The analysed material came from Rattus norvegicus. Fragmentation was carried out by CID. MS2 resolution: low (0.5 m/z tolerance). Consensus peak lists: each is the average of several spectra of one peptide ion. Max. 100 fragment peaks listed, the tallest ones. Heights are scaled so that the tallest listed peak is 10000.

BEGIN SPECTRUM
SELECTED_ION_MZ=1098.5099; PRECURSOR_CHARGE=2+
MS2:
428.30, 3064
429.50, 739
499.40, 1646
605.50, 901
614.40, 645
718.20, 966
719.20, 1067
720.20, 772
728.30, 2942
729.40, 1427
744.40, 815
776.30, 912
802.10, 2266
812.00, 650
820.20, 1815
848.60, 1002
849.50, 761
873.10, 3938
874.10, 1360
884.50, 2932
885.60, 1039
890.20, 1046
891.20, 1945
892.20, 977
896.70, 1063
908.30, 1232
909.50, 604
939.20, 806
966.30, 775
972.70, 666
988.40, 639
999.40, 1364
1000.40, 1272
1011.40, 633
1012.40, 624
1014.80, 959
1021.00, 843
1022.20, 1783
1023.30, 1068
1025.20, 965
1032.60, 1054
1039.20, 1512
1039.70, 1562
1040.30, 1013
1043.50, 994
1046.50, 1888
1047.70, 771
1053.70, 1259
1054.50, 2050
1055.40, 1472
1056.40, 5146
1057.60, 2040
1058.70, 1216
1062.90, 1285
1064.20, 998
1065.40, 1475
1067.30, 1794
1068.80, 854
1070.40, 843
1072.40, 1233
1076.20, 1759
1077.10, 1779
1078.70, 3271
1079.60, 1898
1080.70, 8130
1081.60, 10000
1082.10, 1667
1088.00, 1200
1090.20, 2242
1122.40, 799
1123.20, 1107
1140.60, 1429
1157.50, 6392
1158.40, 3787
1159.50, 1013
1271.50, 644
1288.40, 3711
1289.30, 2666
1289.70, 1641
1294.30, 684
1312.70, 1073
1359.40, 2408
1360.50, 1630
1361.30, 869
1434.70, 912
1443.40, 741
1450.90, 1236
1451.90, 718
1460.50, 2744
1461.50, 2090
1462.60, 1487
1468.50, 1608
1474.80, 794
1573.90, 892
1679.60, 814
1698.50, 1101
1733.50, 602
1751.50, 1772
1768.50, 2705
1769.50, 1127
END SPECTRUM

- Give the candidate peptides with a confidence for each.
  QSYDEITAMTGDGVNDAPALK, 0.99

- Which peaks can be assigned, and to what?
  y4 = 428.30, y5 = 499.40, y6 = 614.40, y7 = 728.30, y9 = 884.50, y10 = 999.40, y11 = 1056.40, y12 = 1157.50, y13 = 1288.40, y14 = 1359.40, y15 = 1460.50, b8 = 908.30, b9 = 1039.20, b14 = 1468.50, b17 = 1768.50, y13-NH3 = 1271.50, y15-NH3 = 1443.40, b6-H2O = 718.20, b6-NH3 = 719.20, b7-NH3 = 820.20, b8-H2O = 890.20, b8-NH3 = 891.20, b9-NH3 = 1022.20, b10-H2O = 1122.40, b12-H2O = 1294.30, b16-H2O = 1679.60, b17-NH3 = 1751.50, a9 = 1011.40, y7 13C = 729.40, y9 13C = 885.60, b8-NH3 13C = 892.20, b9-NH3 13C = 1023.30, y11 13C = 1057.60, y12 13C = 1158.40, y13 13C = 1289.30, y14 13C = 1360.50, y15 13C = 1461.50, b17 13C = 1769.50

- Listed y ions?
  y4, y5, y6, y7, y9, y10, y11, y12, y13, y14 and y15.

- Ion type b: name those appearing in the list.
  b8, b9, b14 and b17.

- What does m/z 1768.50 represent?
  m/z 1768.50 is due to b17, that is, the first 17 residues (QSYDEITAMTGDGVNDA), charge 1+.